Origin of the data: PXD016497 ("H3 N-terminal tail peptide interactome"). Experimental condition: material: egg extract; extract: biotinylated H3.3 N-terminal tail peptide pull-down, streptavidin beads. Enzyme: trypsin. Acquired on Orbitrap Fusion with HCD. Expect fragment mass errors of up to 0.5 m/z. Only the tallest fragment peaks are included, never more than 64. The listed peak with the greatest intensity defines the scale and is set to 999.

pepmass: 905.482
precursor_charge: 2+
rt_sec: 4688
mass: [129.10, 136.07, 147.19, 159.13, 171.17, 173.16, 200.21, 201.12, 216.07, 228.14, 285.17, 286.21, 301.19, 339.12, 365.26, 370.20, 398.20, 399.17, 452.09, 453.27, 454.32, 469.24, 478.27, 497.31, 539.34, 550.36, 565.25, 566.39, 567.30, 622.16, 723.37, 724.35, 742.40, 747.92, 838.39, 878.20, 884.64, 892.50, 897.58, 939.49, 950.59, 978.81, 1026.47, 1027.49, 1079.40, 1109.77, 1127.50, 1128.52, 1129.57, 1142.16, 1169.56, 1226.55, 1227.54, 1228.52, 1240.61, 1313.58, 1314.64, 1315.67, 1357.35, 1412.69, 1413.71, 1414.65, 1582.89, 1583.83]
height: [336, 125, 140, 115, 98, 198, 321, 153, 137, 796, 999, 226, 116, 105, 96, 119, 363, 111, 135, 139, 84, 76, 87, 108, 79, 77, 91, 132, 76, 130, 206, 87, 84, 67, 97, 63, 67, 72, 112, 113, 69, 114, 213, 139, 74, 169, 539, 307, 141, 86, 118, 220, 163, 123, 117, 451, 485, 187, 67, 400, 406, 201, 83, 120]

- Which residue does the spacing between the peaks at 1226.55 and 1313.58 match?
  Measured gap 87.03 versus residue mass 87.03: a match to serine (S).

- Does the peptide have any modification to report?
  No modification to report.

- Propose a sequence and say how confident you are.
  NLGIVSVTSTDTGSLFAK (prob. 0.99)

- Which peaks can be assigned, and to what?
  285.17 b_3, 228.14 b_2, 1127.50 y_11, 1314.64 b_14-18, 1313.58 y_13, 1413.71 y_14 iso1, 1412.69 y_14, 398.20 b_4, 129.10 y_1-18, 200.21 a_2 or y_2-18, 1128.52 y_11 iso1, 1226.55 y_12, 1026.47 y_10, 723.37 y_7, 1315.67 b_14-18 iso1, 147.19 y_1, 1027.49 y_10 iso1, 566.39 b_6-18, 370.20 a_4, 939.49 y_9, 399.17 b_4 iso1, 497.31 b_5, 838.39 y_8, 365.26 y_3, 565.25 y_5, 724.35 y_7 iso1, 478.27 y_4, 1582.89 y_16, 469.24 a_5